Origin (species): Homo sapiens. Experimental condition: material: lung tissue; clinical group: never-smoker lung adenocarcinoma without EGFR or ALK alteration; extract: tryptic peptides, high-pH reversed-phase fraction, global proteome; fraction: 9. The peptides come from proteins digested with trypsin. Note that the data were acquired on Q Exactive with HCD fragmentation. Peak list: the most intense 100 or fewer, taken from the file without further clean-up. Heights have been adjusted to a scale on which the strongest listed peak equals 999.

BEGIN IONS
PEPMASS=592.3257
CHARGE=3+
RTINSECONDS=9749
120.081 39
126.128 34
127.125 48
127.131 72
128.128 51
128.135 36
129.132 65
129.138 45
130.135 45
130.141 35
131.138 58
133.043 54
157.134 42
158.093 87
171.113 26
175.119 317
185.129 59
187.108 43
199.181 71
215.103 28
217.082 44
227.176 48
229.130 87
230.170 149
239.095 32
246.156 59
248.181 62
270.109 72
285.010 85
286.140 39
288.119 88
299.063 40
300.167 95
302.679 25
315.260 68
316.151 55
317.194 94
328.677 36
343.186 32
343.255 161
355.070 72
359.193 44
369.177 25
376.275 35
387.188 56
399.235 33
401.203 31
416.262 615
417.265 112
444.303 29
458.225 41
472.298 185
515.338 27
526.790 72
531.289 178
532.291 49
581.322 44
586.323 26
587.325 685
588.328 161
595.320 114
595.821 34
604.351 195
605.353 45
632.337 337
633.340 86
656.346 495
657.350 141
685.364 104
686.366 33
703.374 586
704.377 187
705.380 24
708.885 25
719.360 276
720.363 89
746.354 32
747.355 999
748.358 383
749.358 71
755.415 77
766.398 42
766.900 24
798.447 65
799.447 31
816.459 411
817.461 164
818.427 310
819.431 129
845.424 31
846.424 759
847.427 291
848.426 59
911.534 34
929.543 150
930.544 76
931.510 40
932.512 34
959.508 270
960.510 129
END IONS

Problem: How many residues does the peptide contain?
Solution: It has 14 residues.

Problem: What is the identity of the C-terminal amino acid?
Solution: Arginine, i.e. R.

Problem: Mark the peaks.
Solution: 175.119 y1, 246.156 y2, 317.194 y3, 416.262 y4, 531.289 y5, 632.337 y6, 703.374 y7, 816.459 y8, 929.543 y9, 343.255 b1, 472.298 b2, 587.325 b3, 747.355 b4, 846.424 b5, 959.508 b6, 158.093 y1-NH3, 229.130 y2-NH3, 300.167 y3-NH3, 399.235 y4-NH3, 685.364 y7-H2O, 343.186 y7-H2O^2, 798.447 y8-H2O, 911.534 y9-H2O, 315.260 a1, 444.303 a2, 719.360 a4, 818.427 a5, 931.510 a6, 586.323 p-H2O^3, 157.134 internal-LA-CO, 171.113 internal-VA, 185.129 internal-LA, 187.108 internal-DV-CO, 199.181 internal-LL-CO, 215.103 internal-DV, 217.082 internal-TD, 227.176 internal-LL, 270.109 internal-ATD-H2O, 286.140 internal-DVA, 288.119 internal-ATD, 316.151 internal-TDV, 387.188 internal-ATDV, 401.203 internal-LATD, 133.043 immonium C(cam), 230.170 intact tag, 126.128 reporter, 127.125 reporter, 127.131 reporter, 128.128 reporter, 128.135 reporter, 129.132 reporter, 129.138 reporter, 130.135 reporter, 130.141 reporter, 131.138 reporter, 417.265 y4+i, 532.291 y5+i, 588.328 b3+i, 633.340 y6+i, 686.366 y7-H2O+i, 704.377 y7+i, 705.380 y7+2i, 720.363 a4+i, 748.358 b4+i, 749.358 b4+2i, 799.447 y8-H2O+i, 817.461 y8+i, 819.431 a5+i, 847.427 b5+i, 848.426 b5+2i, 930.544 y9+i, 932.512 a6+i, 960.510 b6+i

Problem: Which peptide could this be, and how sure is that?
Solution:
- (tmt)-LEDC(cam)VLLATDVAAR, 99%